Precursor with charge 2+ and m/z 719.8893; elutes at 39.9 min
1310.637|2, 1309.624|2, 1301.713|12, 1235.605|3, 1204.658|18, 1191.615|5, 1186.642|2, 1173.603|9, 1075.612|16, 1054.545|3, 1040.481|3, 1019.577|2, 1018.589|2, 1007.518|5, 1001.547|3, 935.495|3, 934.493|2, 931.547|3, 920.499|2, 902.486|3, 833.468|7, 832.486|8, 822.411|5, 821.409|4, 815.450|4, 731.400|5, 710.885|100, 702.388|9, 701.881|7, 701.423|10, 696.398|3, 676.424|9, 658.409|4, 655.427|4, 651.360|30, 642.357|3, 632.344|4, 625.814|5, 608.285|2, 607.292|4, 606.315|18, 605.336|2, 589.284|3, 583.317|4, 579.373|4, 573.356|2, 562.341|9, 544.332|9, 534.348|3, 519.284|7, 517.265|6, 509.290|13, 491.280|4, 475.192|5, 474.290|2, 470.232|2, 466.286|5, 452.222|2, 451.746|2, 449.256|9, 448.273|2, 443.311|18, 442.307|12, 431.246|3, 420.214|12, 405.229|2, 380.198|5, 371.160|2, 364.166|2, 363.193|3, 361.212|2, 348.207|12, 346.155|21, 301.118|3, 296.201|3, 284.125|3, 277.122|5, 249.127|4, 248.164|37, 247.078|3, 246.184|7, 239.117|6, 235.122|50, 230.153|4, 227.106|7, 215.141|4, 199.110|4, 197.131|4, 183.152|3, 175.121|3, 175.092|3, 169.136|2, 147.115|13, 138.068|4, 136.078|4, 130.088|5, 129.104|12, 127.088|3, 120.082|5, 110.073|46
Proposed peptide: HPEGSVLISVGDTK
Conf.: almost certain
Modifications: none | Calculated mass: 1437.7464 Da | Error: +12.3 ppm | Share of listed intensity explained: 62% | Bond coverage: 12 of 13 | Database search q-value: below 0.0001 | Measured neutral mass: 1437.764 Da
What each peak is:
mz,ion
110.07,imm(H)
129.10,y1-H2O
130.09,y1-NH3
147.12,y1
199.11,int(PE-CO)
227.11,int(PE)
230.15,y2-H2O
235.12,b2
248.16,y2
346.16,b3-H2O
363.19,y3
364.17,b3
371.16,int(PEGS)
420.21,y4
451.75,b9-H2O 2+
466.29,y9 2+
470.23,int(PEGSV)
519.28,y5
583.32,int(PEGSVL)
589.28,b6-H2O
606.32,y6
607.29,b6
642.36,y13-H2O 2+
651.36,y13 2+
710.89,prec-H2O 2+
815.45,b8-H2O
832.49,y8
833.47,b8
902.49,b9-H2O
920.50,b9
1001.55,b10-H2O
1018.59,y10
1075.61,y11
1173.60,b12-H2O
1186.64,y12-H2O
1191.62,b12
1204.66,y12
1301.71,y13

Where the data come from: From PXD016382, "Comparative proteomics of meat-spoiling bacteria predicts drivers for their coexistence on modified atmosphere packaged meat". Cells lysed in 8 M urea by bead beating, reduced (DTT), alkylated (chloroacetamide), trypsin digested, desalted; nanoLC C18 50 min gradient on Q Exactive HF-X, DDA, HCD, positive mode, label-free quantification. Recorded for this sample: material: bacterial cells; medium: meat simulation medium; time: exponential growth phase. Proteins were cut into peptides with trypsin. The fragmentation method was HCD, and the measurements were made on Q Exactive HF-X.